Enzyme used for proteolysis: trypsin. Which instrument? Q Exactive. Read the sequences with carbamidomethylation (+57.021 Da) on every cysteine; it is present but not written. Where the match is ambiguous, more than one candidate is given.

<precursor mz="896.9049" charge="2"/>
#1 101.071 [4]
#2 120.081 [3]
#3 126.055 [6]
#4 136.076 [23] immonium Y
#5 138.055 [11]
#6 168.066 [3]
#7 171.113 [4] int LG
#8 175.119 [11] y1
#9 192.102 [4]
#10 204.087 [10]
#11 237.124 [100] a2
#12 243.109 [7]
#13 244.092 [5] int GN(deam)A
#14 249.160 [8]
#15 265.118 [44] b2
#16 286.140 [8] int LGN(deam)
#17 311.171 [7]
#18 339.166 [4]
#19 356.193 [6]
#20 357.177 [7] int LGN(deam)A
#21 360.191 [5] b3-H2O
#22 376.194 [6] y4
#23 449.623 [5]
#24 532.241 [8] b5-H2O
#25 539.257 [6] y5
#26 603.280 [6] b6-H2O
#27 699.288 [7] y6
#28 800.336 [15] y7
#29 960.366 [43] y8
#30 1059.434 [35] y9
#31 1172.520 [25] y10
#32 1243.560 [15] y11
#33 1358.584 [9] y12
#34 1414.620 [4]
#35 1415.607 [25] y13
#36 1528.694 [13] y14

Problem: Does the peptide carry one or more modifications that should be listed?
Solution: Yes, specifically deamidation on N5.

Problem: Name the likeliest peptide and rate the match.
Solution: TYLGN(deam)ALVCTCYGGSR, very high

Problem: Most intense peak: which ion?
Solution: m/z 237.124 is labelled a2, which refers to the first 2 residues (TY), charge 1+, minus CO.

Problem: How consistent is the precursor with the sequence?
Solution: Taking 896.9033 as the calculated m/z, the error equals +1.8 ppm.

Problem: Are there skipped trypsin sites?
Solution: There are none.